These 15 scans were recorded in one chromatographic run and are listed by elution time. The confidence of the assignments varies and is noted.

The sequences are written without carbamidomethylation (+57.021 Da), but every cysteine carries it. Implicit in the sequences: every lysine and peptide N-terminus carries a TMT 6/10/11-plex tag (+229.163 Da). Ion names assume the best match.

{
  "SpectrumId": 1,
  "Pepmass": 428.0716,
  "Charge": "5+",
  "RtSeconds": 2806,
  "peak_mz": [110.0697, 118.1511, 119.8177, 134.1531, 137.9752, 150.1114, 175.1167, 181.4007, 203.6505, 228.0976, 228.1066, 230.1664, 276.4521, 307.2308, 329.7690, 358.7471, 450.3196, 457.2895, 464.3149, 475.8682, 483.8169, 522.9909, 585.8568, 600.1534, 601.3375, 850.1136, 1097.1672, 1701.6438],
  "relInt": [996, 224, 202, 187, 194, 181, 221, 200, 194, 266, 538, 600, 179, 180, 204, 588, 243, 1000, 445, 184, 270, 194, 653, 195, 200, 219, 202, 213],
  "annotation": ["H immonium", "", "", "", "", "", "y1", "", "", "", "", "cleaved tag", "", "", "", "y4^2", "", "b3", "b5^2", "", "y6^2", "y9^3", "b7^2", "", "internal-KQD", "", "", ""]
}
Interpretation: GLGIKQDIHLAKR [0.99]

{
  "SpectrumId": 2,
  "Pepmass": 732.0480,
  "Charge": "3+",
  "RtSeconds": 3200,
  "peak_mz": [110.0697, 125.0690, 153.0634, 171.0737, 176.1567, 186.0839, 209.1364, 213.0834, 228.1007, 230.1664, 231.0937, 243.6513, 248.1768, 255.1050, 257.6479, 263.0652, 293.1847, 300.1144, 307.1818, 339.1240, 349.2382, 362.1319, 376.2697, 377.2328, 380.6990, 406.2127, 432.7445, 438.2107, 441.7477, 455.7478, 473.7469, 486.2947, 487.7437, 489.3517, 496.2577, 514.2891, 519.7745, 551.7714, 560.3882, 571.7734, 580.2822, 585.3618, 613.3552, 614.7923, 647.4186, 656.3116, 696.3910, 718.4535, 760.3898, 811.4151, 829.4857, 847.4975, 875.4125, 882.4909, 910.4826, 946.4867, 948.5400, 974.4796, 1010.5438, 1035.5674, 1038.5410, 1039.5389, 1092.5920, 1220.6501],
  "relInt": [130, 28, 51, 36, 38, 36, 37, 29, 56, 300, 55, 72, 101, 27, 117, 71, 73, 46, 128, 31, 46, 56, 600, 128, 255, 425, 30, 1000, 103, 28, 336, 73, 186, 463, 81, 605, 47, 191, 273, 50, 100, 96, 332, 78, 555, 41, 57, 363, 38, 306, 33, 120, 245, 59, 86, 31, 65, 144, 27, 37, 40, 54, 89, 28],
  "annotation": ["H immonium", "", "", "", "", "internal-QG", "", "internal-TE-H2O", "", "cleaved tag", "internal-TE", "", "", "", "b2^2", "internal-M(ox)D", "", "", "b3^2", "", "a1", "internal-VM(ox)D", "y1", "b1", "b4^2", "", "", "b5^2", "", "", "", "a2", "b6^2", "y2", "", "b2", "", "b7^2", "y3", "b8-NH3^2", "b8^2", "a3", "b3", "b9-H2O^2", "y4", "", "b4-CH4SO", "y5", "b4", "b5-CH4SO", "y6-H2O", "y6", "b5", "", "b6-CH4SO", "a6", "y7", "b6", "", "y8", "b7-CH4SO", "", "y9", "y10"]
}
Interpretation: FHVM(ox)DVQGSTEASAIK [0.99]

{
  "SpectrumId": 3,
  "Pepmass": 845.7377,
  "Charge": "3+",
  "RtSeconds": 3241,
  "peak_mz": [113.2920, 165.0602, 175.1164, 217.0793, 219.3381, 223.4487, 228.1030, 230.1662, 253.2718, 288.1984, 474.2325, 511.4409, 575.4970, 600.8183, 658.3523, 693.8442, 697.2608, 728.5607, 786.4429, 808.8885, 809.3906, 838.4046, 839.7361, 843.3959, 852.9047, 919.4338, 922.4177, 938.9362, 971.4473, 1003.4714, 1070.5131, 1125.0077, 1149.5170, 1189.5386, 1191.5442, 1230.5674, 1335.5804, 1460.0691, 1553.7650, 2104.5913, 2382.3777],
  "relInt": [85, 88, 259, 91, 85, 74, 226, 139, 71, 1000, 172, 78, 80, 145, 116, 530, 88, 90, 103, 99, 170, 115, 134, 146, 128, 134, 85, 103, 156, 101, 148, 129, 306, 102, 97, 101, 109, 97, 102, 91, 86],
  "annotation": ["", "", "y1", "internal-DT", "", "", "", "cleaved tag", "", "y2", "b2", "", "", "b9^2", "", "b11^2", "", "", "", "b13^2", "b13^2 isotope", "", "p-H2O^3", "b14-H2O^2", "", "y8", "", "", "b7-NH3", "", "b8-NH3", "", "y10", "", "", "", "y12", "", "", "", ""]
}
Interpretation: EDTAREGVIADTESTAEQDLR [0.90]

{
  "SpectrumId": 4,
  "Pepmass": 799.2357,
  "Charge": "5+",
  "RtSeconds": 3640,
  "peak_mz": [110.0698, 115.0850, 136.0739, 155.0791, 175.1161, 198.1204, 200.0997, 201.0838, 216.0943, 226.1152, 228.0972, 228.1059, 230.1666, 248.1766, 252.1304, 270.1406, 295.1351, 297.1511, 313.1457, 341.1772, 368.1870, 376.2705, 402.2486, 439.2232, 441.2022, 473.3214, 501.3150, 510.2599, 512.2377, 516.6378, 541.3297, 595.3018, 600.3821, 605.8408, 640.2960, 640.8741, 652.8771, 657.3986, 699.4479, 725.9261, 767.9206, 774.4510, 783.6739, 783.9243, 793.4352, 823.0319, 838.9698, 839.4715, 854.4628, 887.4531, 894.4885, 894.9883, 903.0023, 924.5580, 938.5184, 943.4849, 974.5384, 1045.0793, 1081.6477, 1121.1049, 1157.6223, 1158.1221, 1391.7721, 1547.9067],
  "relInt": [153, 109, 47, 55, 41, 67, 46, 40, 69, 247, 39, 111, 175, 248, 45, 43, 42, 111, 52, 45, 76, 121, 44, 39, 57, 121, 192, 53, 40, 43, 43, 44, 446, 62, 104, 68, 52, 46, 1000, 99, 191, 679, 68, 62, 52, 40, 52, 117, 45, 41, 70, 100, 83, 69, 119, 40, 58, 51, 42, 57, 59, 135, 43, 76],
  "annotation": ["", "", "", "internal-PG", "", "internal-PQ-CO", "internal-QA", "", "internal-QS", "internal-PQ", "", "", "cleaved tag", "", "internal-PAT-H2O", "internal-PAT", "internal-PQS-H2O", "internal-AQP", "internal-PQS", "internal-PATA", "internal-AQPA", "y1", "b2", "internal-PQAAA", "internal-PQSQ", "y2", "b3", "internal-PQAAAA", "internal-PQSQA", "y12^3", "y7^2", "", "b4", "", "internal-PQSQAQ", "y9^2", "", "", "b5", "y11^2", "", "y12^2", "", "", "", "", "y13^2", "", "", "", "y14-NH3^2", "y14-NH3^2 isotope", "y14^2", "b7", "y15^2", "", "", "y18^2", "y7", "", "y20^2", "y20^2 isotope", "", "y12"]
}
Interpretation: TAVVVPQSQAQPATAPQAAAAQEPGIQAPVRQQPK [0.99]

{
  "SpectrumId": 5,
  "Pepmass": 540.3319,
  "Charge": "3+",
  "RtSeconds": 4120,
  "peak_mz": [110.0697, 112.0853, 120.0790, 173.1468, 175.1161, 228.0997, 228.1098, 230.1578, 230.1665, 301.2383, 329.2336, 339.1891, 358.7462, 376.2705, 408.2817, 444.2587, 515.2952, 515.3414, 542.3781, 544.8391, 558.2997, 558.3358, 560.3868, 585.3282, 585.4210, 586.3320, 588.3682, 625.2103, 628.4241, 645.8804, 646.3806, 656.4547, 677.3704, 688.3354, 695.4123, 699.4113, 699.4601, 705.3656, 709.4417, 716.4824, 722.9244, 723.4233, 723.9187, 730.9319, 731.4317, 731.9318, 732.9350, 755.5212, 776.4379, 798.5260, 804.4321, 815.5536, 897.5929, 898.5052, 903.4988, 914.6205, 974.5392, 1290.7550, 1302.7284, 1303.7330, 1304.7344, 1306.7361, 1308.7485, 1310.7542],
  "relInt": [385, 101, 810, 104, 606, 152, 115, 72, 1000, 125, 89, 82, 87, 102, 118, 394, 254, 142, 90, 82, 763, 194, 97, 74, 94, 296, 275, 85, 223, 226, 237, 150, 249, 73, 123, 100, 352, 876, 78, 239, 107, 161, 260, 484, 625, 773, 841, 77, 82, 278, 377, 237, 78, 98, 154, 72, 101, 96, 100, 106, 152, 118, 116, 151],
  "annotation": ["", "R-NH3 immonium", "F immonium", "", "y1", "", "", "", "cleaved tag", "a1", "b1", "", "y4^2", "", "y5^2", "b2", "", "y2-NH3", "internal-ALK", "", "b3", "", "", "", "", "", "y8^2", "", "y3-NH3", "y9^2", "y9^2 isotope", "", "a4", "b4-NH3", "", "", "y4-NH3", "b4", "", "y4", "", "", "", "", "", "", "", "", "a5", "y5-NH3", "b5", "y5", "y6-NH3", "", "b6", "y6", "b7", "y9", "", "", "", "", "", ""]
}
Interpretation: VDNFVVALKR [0.99]

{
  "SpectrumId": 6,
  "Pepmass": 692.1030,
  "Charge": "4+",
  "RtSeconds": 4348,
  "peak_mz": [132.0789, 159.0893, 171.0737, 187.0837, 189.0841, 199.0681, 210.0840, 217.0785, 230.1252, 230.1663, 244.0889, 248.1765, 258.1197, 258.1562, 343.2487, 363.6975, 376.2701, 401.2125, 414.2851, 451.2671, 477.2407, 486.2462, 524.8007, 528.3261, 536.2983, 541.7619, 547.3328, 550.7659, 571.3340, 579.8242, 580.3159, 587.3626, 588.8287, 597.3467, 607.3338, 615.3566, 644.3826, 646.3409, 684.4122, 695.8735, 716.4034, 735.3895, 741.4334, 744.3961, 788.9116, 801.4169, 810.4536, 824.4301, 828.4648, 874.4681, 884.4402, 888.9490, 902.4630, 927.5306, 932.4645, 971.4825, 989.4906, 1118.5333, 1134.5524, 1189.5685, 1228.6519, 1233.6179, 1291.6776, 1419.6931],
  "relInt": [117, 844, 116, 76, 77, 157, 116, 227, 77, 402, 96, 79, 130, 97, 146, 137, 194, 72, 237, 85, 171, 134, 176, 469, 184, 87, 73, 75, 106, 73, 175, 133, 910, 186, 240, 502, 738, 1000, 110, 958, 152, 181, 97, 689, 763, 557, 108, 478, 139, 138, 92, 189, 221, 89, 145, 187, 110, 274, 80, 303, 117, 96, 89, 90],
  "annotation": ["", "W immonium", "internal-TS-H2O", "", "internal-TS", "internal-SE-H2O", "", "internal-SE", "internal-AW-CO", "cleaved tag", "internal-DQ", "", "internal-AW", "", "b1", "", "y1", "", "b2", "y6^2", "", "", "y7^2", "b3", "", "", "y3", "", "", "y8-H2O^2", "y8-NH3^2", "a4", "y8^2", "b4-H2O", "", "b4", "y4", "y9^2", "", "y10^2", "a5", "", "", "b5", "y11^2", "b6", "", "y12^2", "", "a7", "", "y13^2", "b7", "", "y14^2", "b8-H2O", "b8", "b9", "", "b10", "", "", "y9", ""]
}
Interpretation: LANSEGTSEAWVDQFTRPGNK [0.99]

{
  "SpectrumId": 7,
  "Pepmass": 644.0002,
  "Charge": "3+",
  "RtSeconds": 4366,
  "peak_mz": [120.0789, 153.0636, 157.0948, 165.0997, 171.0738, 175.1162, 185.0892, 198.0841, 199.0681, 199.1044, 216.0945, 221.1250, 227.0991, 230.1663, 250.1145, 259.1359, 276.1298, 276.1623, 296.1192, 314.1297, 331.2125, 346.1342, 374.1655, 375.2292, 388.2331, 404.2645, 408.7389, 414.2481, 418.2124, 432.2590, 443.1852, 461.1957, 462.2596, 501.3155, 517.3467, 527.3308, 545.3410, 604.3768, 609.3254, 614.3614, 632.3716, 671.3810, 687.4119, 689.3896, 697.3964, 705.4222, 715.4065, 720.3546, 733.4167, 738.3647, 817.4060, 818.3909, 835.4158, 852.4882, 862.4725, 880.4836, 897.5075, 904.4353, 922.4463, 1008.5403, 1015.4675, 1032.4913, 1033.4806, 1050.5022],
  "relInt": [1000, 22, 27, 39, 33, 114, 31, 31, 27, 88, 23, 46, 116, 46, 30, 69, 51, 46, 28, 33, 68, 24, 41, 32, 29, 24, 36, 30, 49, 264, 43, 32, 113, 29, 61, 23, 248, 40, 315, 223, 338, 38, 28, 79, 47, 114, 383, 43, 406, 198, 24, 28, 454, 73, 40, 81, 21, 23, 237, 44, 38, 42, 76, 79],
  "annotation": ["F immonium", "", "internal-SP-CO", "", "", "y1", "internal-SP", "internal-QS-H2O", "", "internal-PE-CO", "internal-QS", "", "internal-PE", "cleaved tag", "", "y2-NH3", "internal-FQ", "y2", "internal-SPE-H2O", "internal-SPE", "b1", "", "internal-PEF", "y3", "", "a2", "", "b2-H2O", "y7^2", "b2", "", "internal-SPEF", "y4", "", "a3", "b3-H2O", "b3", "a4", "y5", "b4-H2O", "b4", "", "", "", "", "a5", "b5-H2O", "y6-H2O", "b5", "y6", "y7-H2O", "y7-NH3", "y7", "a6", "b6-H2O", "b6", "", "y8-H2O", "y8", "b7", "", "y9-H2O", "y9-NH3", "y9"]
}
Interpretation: TTLSTFQSPEFSVTR [0.99]

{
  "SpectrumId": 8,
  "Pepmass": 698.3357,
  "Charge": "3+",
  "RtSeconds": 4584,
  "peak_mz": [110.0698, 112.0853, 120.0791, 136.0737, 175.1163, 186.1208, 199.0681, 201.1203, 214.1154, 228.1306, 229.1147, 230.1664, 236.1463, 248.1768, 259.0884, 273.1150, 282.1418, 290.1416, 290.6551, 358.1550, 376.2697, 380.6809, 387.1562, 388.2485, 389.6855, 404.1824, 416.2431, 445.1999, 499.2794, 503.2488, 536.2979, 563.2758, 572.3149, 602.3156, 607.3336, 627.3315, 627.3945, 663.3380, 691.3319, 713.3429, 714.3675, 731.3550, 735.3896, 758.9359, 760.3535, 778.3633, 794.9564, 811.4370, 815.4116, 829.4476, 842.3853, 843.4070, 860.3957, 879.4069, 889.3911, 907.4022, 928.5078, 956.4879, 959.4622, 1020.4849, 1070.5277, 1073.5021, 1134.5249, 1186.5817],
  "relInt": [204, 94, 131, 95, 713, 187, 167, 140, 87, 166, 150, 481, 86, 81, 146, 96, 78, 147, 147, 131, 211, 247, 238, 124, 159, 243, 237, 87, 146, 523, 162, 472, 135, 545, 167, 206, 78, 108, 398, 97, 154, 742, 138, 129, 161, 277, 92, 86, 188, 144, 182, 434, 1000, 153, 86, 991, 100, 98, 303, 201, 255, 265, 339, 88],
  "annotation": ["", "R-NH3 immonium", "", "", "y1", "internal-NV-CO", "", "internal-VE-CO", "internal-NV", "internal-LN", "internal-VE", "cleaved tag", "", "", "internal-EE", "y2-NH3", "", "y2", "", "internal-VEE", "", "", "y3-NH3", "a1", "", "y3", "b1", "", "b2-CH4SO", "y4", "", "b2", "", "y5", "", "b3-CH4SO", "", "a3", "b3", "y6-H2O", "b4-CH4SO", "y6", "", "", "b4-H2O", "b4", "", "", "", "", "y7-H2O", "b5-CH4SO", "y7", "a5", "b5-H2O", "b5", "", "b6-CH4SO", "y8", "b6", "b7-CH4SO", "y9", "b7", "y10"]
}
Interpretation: WM(ox)QSELNVEEVVNDR [0.99]

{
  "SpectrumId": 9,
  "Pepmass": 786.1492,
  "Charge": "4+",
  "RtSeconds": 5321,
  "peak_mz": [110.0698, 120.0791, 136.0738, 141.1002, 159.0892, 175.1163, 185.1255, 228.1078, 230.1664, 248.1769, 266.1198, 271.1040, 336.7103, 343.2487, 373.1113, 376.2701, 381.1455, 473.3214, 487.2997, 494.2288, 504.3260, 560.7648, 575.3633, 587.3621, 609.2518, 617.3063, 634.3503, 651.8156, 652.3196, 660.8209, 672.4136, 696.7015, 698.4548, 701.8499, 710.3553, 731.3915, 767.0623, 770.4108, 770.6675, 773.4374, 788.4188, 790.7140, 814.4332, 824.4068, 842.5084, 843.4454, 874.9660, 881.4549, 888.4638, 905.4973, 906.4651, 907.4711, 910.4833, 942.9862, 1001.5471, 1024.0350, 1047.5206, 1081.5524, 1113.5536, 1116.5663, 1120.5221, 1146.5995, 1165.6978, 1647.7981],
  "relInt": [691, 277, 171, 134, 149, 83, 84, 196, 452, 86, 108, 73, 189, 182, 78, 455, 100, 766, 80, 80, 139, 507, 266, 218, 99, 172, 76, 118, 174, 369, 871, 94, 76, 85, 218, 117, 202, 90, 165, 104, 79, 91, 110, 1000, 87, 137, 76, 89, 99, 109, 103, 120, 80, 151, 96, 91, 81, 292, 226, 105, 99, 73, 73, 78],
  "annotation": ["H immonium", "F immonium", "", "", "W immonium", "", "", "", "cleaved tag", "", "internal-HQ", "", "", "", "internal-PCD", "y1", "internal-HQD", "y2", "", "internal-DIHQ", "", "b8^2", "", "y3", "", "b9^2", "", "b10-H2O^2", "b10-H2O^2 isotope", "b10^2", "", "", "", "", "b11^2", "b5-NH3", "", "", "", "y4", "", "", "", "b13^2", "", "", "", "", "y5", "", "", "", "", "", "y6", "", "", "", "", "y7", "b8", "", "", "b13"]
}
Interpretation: GRGTFPCDISVLDIHQDLDWNPK [0.99]

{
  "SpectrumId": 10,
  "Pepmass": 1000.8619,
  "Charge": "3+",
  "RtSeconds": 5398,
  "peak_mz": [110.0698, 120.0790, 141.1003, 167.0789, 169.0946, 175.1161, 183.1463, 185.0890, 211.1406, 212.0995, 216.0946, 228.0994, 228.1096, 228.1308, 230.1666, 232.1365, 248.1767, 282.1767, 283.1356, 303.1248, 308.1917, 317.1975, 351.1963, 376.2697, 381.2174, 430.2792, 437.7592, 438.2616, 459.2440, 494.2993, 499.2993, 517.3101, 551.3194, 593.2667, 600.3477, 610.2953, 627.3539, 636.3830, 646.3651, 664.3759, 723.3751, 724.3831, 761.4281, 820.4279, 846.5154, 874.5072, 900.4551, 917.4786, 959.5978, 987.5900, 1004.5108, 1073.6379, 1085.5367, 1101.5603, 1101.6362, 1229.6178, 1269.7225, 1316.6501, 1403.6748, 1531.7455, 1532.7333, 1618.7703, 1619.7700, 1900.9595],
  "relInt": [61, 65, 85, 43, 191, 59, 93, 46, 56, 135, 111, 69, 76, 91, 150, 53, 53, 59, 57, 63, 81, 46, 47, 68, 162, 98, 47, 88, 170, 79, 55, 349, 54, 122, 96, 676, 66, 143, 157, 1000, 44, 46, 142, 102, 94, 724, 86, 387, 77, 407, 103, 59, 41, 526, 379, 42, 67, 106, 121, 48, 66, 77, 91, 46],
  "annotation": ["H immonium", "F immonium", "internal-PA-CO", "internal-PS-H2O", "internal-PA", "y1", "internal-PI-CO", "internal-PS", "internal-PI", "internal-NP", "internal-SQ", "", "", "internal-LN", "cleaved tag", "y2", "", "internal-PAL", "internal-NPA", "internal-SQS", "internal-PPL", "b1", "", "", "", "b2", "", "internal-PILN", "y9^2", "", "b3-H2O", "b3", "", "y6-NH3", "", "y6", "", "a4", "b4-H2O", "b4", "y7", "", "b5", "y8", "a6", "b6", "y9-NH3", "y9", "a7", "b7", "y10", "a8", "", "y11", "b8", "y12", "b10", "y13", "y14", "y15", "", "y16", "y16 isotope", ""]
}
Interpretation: SLSFPILNPALSQSSQPSPPLPGSHGR [0.99]

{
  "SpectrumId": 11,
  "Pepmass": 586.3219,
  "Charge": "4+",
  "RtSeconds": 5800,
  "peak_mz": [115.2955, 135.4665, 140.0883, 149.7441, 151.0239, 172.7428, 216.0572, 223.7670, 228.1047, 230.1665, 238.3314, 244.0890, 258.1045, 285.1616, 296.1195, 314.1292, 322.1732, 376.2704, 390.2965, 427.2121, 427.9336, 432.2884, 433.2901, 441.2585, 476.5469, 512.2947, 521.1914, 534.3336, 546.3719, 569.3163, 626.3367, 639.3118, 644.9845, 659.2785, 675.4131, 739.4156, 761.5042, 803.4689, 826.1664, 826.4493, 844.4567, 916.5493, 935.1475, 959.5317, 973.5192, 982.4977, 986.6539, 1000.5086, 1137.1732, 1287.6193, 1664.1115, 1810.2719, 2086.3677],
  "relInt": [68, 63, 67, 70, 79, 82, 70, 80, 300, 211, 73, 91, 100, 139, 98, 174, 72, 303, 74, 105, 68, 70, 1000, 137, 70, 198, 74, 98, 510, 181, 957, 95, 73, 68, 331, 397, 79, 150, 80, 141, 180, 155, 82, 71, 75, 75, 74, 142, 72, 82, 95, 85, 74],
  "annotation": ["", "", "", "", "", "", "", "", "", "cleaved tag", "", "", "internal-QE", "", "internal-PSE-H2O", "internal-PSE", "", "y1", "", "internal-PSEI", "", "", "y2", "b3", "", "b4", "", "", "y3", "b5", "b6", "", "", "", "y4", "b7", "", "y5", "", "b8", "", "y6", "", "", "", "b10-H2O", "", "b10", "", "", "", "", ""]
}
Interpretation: GPGAGGLSSSPSEILQELGK [0.99]

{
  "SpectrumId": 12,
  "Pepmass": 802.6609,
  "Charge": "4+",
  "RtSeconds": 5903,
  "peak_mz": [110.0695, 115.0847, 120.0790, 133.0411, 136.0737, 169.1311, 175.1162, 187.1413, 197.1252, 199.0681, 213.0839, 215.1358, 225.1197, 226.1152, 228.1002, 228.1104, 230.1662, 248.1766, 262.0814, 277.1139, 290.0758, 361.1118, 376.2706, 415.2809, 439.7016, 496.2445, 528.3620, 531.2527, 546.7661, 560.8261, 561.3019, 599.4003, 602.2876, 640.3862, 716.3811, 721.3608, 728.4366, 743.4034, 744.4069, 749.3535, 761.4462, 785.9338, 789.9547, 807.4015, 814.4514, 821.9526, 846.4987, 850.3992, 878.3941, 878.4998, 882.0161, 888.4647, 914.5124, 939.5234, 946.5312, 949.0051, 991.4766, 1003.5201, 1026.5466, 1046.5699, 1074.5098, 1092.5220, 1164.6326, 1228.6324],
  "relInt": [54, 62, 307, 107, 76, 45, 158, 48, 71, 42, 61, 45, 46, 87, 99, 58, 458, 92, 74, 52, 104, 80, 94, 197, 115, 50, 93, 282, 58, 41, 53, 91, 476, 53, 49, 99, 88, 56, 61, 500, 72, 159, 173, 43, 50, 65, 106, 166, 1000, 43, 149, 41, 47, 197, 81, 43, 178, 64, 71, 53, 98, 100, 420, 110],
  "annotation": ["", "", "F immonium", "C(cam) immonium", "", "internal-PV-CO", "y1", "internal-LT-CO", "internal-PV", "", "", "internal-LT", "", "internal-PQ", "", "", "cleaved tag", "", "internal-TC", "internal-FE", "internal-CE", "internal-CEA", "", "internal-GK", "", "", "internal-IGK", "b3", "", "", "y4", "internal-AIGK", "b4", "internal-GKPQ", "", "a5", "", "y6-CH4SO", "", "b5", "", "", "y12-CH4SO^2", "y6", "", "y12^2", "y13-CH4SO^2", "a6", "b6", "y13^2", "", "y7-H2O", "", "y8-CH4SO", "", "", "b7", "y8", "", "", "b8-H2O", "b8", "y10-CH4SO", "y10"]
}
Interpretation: EGDAFELTCEAIGKPQPVM(ox)VTWVR [0.90]

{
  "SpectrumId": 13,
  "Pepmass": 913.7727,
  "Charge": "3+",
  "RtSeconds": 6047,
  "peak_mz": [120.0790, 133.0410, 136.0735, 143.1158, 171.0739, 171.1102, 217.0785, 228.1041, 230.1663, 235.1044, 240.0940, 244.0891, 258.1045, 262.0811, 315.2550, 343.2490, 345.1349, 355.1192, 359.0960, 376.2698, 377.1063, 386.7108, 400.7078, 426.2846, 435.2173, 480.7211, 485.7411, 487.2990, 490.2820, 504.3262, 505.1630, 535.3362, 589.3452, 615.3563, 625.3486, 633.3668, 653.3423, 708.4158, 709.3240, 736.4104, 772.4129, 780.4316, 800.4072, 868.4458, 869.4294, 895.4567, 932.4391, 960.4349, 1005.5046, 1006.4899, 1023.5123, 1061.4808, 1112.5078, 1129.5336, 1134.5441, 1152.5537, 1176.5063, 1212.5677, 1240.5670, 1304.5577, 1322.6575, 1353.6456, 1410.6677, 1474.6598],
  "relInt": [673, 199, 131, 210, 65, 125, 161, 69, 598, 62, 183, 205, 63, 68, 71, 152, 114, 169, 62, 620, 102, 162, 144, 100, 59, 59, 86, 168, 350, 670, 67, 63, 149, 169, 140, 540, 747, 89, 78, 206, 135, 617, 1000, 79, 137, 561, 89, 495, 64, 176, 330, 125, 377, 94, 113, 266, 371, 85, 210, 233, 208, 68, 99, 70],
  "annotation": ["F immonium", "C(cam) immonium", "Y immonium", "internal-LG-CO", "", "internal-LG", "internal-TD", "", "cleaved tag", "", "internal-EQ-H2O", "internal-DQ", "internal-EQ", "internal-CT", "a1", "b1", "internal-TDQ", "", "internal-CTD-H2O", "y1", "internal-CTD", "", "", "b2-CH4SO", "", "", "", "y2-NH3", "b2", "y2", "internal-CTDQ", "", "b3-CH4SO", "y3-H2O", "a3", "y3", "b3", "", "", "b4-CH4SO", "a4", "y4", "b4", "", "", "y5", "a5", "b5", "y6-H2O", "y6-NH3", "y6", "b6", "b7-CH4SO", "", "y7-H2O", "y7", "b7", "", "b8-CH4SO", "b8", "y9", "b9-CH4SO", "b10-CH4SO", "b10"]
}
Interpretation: LM(ox)YFCTDQLGLEQDFEQK [0.99]

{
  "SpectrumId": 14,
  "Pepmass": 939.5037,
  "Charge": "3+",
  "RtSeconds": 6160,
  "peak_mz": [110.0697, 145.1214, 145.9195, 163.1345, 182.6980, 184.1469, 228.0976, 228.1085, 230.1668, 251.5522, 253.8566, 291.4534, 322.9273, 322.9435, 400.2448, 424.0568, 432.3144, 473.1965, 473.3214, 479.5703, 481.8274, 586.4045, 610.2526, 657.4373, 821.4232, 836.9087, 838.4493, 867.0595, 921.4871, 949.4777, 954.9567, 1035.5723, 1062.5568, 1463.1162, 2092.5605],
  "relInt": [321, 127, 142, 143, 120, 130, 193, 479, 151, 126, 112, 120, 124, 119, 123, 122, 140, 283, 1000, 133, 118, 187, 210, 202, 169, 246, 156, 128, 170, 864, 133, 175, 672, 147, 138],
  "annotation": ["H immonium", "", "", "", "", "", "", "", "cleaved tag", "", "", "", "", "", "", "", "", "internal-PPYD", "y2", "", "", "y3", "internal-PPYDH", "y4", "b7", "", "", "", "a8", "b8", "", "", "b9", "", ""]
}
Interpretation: GVSFGSGQLPPYDHLFEVALPK [0.60]; or other [0.40]

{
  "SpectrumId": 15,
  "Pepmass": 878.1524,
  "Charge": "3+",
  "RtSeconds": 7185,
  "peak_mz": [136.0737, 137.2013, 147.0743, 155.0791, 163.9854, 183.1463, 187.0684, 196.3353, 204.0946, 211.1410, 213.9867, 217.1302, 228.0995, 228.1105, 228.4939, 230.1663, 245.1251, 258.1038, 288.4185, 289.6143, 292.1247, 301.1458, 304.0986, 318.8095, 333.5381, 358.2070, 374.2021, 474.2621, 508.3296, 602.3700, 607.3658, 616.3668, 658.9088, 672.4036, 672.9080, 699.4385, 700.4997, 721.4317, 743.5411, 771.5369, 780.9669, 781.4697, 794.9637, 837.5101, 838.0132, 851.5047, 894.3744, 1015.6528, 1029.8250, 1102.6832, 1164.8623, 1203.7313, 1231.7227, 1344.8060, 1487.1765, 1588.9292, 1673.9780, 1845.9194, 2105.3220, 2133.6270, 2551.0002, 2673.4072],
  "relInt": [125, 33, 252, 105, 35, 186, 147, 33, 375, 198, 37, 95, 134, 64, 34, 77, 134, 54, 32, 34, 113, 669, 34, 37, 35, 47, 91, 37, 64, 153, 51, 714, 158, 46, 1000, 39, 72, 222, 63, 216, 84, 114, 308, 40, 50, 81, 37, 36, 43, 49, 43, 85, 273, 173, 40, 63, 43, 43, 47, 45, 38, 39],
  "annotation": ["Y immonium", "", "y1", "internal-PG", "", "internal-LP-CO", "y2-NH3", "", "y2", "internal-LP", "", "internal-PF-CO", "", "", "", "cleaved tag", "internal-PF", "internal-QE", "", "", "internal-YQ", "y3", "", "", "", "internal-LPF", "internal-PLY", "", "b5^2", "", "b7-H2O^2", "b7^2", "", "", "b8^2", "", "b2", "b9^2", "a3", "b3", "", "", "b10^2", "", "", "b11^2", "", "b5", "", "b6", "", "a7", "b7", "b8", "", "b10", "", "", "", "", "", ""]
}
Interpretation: LKAPFSELPFLPLYQEPGQ [0.99]

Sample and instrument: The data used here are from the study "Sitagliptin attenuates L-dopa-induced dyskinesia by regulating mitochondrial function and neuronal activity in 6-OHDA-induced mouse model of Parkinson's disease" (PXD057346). Taxon: Mus musculus. Recorded for this sample: run type: fraction series; material: striatum; mixed conditions: vehicle + L-dopa and sitagliptin + L-dopa; fraction: fraction 05. Proteins were subjected to digestion with trypsin. The fragmentation method was HCD, and the measurements were made on Orbitrap Exploris 240.